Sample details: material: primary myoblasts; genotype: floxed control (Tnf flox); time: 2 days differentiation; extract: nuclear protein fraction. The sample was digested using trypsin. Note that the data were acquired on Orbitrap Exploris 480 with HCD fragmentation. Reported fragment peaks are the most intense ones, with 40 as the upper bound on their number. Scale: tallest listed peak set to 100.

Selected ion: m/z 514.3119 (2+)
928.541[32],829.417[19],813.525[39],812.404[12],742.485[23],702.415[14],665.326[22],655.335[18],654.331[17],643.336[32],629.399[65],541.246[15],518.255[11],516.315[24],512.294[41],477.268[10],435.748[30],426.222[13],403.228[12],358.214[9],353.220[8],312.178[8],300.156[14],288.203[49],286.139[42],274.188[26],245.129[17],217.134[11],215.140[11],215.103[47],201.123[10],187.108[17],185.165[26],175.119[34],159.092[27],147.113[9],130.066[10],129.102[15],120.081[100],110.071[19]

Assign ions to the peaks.
175.119 -> y1 | 288.203 -> y2 | 403.228 -> y3 | 516.315 -> y4 | 629.399 -> y5 | 742.485 -> y6 | 813.525 -> y7 | 928.541 -> y8 | 215.103 -> b2 | 286.139 -> b3 | 187.108 -> a2 | 300.156 -> int. DAL

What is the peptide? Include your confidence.
VDALLIDLR
Chance of being right: 0.99